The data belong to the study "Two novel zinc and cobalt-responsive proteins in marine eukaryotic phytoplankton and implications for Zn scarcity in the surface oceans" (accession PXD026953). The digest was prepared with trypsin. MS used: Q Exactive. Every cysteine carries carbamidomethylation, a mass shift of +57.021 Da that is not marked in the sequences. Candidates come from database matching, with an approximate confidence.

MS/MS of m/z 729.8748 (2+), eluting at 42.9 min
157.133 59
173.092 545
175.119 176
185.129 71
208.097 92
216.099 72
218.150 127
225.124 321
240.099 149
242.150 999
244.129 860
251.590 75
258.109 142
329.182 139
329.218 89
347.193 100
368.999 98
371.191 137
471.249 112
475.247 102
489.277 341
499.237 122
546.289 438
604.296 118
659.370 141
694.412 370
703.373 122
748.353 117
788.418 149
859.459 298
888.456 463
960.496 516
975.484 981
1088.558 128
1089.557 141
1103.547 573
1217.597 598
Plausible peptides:
- LQEQTAEIAQEAK [99%]
PTMs: none
Calculated monoisotopic mass: 1457.7362 Da
Share of listed intensity explained: 53%
From protein: SOUL heme-binding protein (THAPSDRAFT_22096, B8C108)
Residues: 230-242
Observed mass: 1457.735 Da
Order not shown by the fragments: L1-Q2, A12-K13
Peak annotations: 157.133 -> internal IA-CO; 173.092 -> internal TA; 185.129 -> internal IA; 218.150 -> y2; 225.124 -> b2-NH3; 240.099 -> internal QE-H2O; 242.150 -> b2; 258.109 -> internal QE; 329.182 -> y3-H2O; 347.193 -> y3; 371.191 -> b3; 475.247 -> y4; 546.289 -> y5; 659.370 -> y6; 788.418 -> y7; 859.459 -> y8; 960.496 -> y9; 1088.558 -> y10; 1089.557 -> y10 iso1; 1217.597 -> y11